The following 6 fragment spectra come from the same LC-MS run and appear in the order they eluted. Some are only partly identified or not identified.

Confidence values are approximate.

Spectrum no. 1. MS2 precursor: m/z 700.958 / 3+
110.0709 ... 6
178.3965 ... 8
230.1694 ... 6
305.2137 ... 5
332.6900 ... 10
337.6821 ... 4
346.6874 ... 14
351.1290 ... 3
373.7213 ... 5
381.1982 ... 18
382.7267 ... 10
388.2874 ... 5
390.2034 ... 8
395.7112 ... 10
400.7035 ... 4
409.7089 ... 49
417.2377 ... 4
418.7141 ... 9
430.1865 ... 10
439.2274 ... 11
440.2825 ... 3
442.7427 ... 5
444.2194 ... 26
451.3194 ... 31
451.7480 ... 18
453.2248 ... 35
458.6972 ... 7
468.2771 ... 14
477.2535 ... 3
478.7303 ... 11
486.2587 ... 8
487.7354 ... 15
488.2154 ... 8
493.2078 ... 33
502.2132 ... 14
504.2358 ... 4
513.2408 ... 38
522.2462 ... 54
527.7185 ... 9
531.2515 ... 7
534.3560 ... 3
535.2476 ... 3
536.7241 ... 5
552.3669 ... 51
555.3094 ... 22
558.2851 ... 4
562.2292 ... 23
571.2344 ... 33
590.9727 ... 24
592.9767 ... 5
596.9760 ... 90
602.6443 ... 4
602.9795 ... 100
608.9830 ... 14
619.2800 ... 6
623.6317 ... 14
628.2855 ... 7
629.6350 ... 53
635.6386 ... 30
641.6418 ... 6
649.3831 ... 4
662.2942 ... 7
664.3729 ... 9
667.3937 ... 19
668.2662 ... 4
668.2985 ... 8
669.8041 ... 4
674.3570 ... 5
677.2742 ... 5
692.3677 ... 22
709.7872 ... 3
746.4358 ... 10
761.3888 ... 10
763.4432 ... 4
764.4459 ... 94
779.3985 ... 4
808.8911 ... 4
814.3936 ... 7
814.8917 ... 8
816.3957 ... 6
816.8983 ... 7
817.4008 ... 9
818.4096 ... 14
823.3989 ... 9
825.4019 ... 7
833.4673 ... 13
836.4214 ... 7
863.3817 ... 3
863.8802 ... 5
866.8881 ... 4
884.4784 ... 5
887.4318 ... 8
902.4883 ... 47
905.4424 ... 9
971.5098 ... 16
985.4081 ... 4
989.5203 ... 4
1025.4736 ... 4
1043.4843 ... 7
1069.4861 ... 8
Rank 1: [TMTpro]-YSHSGS[Phospho]S[Phospho]S[Phospho]PDTK[TMTpro], about even, 60% / [TMTpro]-YSHS[Phospho]GSS[Phospho]S[Phospho]PDTK[TMTpro], about even, 40%
The doubt is over which residue is modified.
Protein's organism: Homo sapiens
Annotation for the leading candidate: 110.0709 imm H; 305.2137 cleaved tag; 337.6821 b_3-H2O^2; 346.6874 b_3^2; 373.7213 y_4-H2O^2; 381.1982 b_4-H2O^2; 382.7267 y_4^2; 390.2034 b_4^2; 409.7089 b_5-H2O^2; 417.2377 y_5-H3PO4^2; 418.7141 b_5^2; 440.2825 a_1; 451.3194 y_1; 453.2248 b_6-H3PO4^2; 468.2771 b_1; 493.2078 b_6-H2O^2; 502.2132 b_6^2; 534.3560 y_2-H2O; 536.7241 b_7-H3PO4^2; 552.3669 y_2; 555.3094 b_2; 649.3831 y_3-H2O; 664.3729 a_3; 667.3937 y_3; 668.2985 precursor-H3PO4^3; 674.3570 b_3-H2O; 692.3677 b_3; 746.4358 y_4-H2O; 761.3888 b_4-H2O; 764.4459 y_4; 779.3985 b_4; 818.4096 b_5-H2O; 833.4673 y_5-H3PO4; 836.4214 b_5; 905.4424 b_6-H3PO4; 985.4081 b_6-H2O

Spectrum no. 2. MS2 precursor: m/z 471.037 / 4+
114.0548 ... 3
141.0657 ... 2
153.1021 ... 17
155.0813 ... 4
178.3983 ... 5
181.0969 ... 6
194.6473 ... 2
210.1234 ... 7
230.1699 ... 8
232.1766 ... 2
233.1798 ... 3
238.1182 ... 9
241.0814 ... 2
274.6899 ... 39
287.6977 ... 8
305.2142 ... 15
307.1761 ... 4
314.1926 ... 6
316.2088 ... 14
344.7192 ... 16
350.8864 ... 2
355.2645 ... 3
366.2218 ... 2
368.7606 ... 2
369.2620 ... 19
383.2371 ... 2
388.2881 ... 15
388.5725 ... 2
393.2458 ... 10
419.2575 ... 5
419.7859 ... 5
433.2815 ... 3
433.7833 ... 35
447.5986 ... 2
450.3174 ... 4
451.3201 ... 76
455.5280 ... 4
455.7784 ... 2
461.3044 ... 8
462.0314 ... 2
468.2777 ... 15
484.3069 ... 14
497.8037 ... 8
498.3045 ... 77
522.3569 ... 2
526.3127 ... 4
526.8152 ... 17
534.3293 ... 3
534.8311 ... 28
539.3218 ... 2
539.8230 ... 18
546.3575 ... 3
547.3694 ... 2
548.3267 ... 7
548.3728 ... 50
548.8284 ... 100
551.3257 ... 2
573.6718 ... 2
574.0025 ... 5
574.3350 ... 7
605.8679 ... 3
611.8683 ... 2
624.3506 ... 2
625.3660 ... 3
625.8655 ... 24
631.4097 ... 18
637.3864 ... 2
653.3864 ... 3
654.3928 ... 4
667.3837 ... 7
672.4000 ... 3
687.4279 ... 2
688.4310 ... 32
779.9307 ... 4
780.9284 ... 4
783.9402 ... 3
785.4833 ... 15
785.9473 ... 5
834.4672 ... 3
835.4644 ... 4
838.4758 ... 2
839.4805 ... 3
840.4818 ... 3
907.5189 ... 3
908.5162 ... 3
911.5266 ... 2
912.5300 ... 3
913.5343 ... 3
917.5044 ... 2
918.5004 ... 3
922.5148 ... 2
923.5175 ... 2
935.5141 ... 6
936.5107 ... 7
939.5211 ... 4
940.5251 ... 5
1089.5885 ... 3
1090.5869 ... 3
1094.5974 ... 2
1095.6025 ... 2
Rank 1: [TMTpro]-K[TMTpro]EETPGT[Dehydrated]PK[TMTpro], highly likely, 90%
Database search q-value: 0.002
Protein's organism: Homo sapiens
Annotation: 141.0657 internal-GT[Dehydrated]; 153.1021 internal-T[Dehydrated]P-CO; 155.0813 internal-PG; 181.0969 internal-T[Dehydrated]P; 238.1182 internal-PGT[Dehydrated]; 274.6899 y_2^2; 305.2142 cleaved tag; 316.2088 y_3^2; 344.7192 y_4^2; 369.2620 b_1^2; 393.2458 y_5^2; 433.7833 b_2^2; 451.3201 y_1; 498.3045 b_3^2; 539.8230 b_4-H2O^2; 548.3728 y_2; 548.8284 b_4^2; 625.8655 b_6^2; 631.4097 y_3; 667.3837 b_7^2; 688.4310 y_4; 785.4833 y_5

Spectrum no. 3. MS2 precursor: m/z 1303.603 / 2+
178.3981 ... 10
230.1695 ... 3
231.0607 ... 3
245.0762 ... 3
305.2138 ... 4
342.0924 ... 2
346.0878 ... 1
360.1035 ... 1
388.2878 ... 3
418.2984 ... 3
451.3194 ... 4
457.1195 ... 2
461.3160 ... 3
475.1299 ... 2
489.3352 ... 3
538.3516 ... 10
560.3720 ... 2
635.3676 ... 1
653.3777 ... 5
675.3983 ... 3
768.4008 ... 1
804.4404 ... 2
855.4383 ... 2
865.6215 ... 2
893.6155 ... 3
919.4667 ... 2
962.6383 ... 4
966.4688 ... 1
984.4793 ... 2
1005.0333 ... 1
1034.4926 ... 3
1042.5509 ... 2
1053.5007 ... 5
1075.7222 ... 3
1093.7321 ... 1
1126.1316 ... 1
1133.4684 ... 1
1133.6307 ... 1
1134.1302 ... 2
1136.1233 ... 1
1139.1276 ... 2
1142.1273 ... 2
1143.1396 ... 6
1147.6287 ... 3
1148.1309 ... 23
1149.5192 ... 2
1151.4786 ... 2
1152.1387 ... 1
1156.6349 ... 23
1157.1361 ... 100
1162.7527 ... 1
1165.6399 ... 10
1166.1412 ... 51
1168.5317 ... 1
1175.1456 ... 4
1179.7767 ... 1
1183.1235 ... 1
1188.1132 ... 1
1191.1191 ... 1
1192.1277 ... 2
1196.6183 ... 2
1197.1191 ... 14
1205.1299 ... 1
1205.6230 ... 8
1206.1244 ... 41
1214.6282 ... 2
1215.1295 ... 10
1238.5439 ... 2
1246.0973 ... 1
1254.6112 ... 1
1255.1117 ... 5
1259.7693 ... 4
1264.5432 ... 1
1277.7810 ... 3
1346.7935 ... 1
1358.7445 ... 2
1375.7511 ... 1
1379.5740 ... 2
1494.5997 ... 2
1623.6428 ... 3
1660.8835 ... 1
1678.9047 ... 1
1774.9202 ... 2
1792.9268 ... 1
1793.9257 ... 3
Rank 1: [TMTpro]-RK[TMTpro]S[Phospho]LS[Phospho]DS[Phospho]ESDDSK[TMTpro], highly likely, 85%
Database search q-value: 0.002
Protein's organism: Homo sapiens
Annotation: 305.2138 cleaved tag; 451.3194 y_1; 461.3160 b_1; 538.3516 y_2; 635.3676 y_3-H2O; 653.3777 y_3; 768.4008 y_4; 855.4383 y_5; 865.6215 a_2; 893.6155 b_2; 962.6383 b_3-H3PO4; 966.4688 y_6-H2O; 984.4793 y_6; 1053.5007 y_7-H3PO4; 1075.7222 b_4-H3PO4; 1133.4684 y_7-H2O; 1151.4786 y_7; 1168.5317 y_8-H3PO4; 1254.6112 precursor-H3PO4^2

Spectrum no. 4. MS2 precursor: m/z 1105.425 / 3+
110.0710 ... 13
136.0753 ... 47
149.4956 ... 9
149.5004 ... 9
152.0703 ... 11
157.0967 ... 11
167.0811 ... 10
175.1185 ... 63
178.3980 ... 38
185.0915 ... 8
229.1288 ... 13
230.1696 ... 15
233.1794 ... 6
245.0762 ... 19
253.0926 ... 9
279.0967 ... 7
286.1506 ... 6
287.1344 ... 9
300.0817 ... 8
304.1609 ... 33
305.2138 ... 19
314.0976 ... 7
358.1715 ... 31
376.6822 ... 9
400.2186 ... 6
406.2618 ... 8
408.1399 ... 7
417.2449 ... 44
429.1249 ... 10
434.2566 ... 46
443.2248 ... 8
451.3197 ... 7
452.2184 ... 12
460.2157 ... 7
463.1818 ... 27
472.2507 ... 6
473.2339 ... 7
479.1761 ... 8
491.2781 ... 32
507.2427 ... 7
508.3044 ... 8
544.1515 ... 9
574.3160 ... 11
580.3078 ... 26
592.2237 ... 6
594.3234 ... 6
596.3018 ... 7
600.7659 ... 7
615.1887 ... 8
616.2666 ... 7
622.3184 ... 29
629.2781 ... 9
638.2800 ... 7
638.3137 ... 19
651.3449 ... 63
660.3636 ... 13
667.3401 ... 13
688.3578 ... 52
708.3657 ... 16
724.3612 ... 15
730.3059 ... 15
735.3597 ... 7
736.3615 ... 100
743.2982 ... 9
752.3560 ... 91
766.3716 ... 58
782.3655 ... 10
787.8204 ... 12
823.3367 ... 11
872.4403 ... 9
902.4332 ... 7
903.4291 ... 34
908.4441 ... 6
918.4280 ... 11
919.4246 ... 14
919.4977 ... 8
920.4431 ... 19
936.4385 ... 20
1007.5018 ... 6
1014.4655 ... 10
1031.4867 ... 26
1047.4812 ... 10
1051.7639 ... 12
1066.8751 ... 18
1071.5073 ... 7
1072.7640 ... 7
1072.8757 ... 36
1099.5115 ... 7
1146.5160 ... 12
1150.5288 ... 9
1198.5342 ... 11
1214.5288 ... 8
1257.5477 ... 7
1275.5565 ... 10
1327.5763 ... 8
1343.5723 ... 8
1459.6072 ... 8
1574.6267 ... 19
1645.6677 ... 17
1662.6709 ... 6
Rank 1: [TMTpro]-EGMNPSYDEY[Phospho]ADS[Phospho]DEDQHDAYLER as its M+1 isotope, highly likely, 95%
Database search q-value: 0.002
Protein's organism: Homo sapiens
Annotation: 110.0710 imm H; 136.0753 imm Y; 157.0967 internal-PS-CO; 167.0811 internal-PS-H2O; 175.1185 y_1; 185.0915 internal-PS; 245.0762 internal-DE; 253.0926 internal-HD; 279.0967 internal-YD; 286.1506 y_2-H2O; 287.1344 y_2-NH3; 304.1609 y_2; 305.2138 cleaved tag; 400.2186 y_3-NH3; 406.2618 a_1; 408.1399 internal-YDE; 417.2449 y_3; 434.2566 b_1; 452.2184 y_7^2; 463.1818 internal-PSYD; 491.2781 b_2; 507.2427 y_8-H2O^2; 580.3078 y_4; 592.2237 internal-PSYDE; 594.3234 a_3; 622.3184 b_3; 629.2781 y_10-H2O^2; 638.2800 y_10^2; 651.3449 y_5; 708.3657 a_4; 730.3059 y_12-H3PO4^2; 736.3615 b_4; 766.3716 y_6; 787.8204 y_13-H3PO4^2; 823.3367 y_14-H3PO4^2; 902.4332 b_6-H2O; 903.4291 y_7; 920.4431 b_6; 1014.4655 y_8-NH3; 1031.4867 y_8; 1146.5160 y_9; 1198.5342 b_8; 1257.5477 y_10-H2O; 1275.5565 y_10; 1327.5763 b_9; 1459.6072 y_12-H3PO4; 1574.6267 y_13-H3PO4; 1645.6677 y_14-H3PO4

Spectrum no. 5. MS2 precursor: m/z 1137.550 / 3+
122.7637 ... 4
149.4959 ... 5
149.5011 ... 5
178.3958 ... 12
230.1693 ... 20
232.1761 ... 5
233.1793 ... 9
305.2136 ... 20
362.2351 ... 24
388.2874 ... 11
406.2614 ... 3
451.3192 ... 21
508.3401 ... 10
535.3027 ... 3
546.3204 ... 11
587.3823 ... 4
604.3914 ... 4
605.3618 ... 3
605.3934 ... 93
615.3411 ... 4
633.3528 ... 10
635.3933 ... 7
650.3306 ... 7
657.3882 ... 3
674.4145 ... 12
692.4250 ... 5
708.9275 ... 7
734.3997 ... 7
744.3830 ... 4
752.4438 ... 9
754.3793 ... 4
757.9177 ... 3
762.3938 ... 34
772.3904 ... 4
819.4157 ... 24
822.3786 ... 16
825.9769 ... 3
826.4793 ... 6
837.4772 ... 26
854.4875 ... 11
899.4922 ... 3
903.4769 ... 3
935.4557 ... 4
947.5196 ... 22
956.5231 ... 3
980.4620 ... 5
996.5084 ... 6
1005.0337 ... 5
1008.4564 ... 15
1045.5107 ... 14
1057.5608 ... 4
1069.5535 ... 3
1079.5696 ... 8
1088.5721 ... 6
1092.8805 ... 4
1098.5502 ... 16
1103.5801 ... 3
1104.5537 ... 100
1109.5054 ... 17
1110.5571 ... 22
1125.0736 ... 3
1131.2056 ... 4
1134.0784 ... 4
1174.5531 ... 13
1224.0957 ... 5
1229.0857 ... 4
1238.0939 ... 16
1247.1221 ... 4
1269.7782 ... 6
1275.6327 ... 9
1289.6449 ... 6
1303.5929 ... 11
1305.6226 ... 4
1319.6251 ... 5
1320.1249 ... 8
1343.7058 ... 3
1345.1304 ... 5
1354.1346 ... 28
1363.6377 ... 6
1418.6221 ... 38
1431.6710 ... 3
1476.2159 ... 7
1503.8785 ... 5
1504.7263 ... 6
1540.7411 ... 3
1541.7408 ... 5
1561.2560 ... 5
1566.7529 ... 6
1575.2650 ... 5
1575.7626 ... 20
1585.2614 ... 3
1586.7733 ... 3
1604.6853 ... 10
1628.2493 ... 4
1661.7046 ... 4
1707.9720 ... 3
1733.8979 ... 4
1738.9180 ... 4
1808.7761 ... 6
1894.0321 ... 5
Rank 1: [TMTpro]-GPSSEGPEEEDGEGFSFK[TMTpro]YS[Phospho]PGK[TMTpro] as its M+1 isotope, almost certain, 99%
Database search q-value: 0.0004
Protein's organism: Homo sapiens
Annotation: 305.2136 cleaved tag; 362.2351 b_1; 451.3192 y_1; 508.3401 y_2; 546.3204 b_3; 587.3823 y_3-H2O; 605.3934 y_3; 615.3411 b_4-H2O; 633.3528 b_4; 635.3933 y_6-H3PO4^2; 674.4145 y_4-H3PO4; 708.9275 y_7-H3PO4^2; 734.3997 a_5; 744.3830 b_5-H2O; 752.4438 y_8-H3PO4^2; 754.3793 y_4-H2O; 757.9177 y_7^2; 762.3938 b_5; 772.3904 y_4; 819.4157 b_6; 825.9769 y_9-H3PO4^2; 826.4793 y_9-H3PO4^2 iso1; 837.4772 y_5-H3PO4; 854.4875 y_10-H3PO4^2; 903.4769 y_10^2; 935.4557 y_5; 947.5196 y_12-H3PO4^2; 996.5084 y_12^2; 1005.0337 y_13-H3PO4^2; 1045.5107 b_8; 1069.5535 y_14-H3PO4^2; 1104.5537 precursor-H3PO4^3; 1131.2056 precursor-H2O^3; 1134.0784 y_15-H3PO4^2; 1174.5531 b_9; 1229.0857 b_18-H2O^2; 1238.0939 b_18^2; 1247.1221 y_17-H3PO4^2; 1269.7782 y_6-H3PO4; 1275.6327 y_18-H3PO4^2; 1303.5929 b_10; 1319.6251 b_19^2; 1320.1249 b_19^2 iso1; 1354.1346 b_20-H3PO4^2; 1418.6221 b_11; 1503.8785 y_8-H3PO4; 1604.6853 b_13; 1661.7046 b_14; 1707.9720 y_10-H3PO4; 1808.7761 b_15; 1894.0321 y_12-H3PO4

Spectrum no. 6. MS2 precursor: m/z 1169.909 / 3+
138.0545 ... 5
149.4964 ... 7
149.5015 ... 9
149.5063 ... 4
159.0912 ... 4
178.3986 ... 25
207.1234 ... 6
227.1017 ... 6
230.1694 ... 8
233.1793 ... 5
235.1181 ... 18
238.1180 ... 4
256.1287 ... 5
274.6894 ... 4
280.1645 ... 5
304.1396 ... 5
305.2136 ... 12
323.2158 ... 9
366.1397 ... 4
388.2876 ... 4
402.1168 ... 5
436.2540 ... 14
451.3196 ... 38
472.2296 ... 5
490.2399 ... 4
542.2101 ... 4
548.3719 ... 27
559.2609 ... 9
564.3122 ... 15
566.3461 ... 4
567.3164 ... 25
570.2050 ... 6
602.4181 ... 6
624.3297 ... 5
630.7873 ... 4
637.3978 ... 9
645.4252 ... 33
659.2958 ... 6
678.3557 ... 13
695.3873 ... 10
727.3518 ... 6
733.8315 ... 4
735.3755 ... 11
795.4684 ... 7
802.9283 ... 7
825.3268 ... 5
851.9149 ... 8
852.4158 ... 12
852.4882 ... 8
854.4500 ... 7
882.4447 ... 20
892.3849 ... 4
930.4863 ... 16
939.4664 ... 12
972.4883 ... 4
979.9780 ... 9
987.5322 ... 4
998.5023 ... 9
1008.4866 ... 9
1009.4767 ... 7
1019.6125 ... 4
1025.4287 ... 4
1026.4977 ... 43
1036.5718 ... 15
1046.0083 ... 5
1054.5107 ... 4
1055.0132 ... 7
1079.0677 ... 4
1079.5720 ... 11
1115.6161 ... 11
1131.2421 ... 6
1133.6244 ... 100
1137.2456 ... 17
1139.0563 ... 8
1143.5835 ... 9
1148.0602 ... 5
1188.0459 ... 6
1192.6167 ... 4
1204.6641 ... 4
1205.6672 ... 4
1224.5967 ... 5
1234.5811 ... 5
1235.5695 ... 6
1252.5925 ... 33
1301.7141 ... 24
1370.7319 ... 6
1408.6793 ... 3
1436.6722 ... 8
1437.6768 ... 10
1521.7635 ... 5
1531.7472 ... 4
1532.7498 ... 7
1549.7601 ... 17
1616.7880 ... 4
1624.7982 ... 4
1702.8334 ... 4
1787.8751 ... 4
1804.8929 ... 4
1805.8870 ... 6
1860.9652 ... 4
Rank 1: [TMTpro]-MQNGFGSPEPSLPGTPHS[Phospho]PAPPSGGTWK[TMTpro] as its M+1 isotope, almost certain, 99%
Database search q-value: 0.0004
Protein's organism: Homo sapiens
Annotation: 159.0912 imm W; 207.1234 internal-PH-CO; 227.1017 internal-PE; 235.1181 internal-PH; 238.1180 internal-PGT-H2O; 256.1287 internal-PGT; 305.2136 cleaved tag; 402.1168 internal-PHS[Phospho]; 436.2540 b_1; 451.3196 y_1; 490.2399 internal-PGTPH; 564.3122 b_2; 567.3164 y_8^2; 570.2050 internal-PHS[Phospho]PA; 637.3978 y_2; 678.3557 b_3; 735.3755 b_4; 795.4684 y_4; 802.9283 y_13-H3PO4^2; 851.9149 y_13^2; 852.4158 y_13^2 iso1; 852.4882 y_5; 854.4500 a_5; 882.4447 b_5; 930.4863 y_16-H3PO4^2; 939.4664 b_6; 998.5023 a_7; 1008.4866 b_7-H2O; 1009.4767 b_7-NH3; 1026.4977 b_7; 1036.5718 y_7; 1054.5107 b_18-H3PO4^2; 1055.0132 b_18-H3PO4^2 iso1; 1079.0677 y_19-H3PO4^2; 1079.5720 y_19-H3PO4^2 iso1; 1115.6161 y_8-H2O; 1133.6244 y_8; 1143.5835 y_20-H3PO4^2; 1204.6641 y_9; 1205.6672 y_9 iso1; 1224.5967 a_9; 1234.5811 b_9-H2O; 1235.5695 b_9-NH3; 1252.5925 b_9; 1301.7141 y_10; 1370.7319 y_11-H3PO4; 1408.6793 a_11; 1436.6722 b_11; 1437.6768 b_11 iso1; 1521.7635 a_12; 1531.7472 b_12-H2O; 1532.7498 b_12-H2O iso1; 1549.7601 b_12; 1702.8334 y_13; 1804.8929 b_15; 1805.8870 b_15 iso1

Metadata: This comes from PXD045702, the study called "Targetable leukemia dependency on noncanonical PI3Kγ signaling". The specimen is from Homo sapiens. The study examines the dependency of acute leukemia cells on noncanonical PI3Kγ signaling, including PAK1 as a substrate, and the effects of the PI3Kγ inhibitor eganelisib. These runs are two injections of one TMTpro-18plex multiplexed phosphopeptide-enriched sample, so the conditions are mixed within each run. Urea lysis, reduction/alkylation, LysC/trypsin digestion, TMTpro-18plex labelling, Fe-NTA phosphopeptide enrichment (mini-phos), StageTip desalting; nanoLC on Accucore C18 column, Orbitrap Fusion Lumos with FAIMSpro, high-resolution MS2. Experimental condition: extract: phosphopeptide enrichment (Fe-NTA). The proteins underwent trypsin digestion. Setup: Orbitrap Fusion Lumos, HCD.